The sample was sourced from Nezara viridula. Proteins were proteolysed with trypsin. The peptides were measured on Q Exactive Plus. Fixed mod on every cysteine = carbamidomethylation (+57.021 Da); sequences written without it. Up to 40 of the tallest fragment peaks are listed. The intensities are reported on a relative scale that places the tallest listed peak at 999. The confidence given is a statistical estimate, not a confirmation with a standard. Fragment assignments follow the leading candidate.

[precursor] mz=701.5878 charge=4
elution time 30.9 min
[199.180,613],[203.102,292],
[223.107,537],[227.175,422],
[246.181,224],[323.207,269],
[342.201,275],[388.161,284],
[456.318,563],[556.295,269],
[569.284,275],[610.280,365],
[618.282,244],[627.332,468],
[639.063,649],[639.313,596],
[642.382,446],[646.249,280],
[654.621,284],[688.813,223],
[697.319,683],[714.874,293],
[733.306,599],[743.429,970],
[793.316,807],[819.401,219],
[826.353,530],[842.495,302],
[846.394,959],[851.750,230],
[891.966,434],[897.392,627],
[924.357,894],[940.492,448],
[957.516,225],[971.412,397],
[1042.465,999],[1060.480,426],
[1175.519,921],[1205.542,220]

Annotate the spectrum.
* 246.181 = y2
* 456.318 = y4
* 642.382 = y6
* 743.429 = y7
* 842.495 = y8
* 957.516 = y9
* 714.874 = y13(2+)
* 891.966 = y16(2+)
* 940.492 = y17(2+)
* 627.332 = y17(3+)
* 851.750 = y22(3+)
* 639.063 = y22(4+)
* 388.161 = b3
* 646.249 = b5
* 793.316 = b6
* 924.357 = b7
* 654.621 = b16(3+)
* 223.107 = a2
* 323.207 = internal PPK
* 639.313 = y22(4+) iso1

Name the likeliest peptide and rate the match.
SYHEEFMPPKEPMKDDVTGEPLVK
Confidence in the match: very strong, 99%
Runners-up: none close